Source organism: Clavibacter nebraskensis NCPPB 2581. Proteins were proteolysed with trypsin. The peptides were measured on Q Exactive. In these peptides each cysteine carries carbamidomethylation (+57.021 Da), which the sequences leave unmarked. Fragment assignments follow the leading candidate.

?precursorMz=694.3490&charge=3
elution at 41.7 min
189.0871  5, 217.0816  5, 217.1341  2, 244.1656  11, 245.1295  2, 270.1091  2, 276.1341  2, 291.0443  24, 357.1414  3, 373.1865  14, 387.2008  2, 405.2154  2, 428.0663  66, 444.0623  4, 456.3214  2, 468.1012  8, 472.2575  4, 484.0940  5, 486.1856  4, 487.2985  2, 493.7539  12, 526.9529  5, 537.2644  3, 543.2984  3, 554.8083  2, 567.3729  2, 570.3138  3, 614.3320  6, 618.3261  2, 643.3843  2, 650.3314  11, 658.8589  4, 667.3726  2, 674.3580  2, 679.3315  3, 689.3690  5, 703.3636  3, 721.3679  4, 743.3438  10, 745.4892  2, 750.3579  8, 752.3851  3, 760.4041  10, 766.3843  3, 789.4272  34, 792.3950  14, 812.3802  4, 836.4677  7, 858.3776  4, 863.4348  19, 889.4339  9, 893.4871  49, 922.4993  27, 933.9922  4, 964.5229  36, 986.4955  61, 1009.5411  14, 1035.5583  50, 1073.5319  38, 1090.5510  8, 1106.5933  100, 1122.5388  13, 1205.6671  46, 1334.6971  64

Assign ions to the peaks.
y12 = 1106.59; y11 = 1035.56; y9 = 893.49; y13 = 1205.67; y10 = 964.52; y16++ = 789.43; int(PFQ) = 373.19; y2 = 244.17; y8 = 836.47; int(PFQVAA) = 614.33; b2 = 217.08; a2 = 189.09; b5-H2O = 486.19; y14-NH3++ = 658.86; int(PFQV) = 472.26; b8-H2O = 858.38; b4-H2O = 357.14; y14++ = 667.37; y4 = 456.32; int(PF) = 245.13; int(PF-CO) = 217.13; int(FQ) = 276.13

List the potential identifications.
SEGTEPFQVAAAGGHADVLPK [firm, 99%]

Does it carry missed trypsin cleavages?
Missed cleavages: none.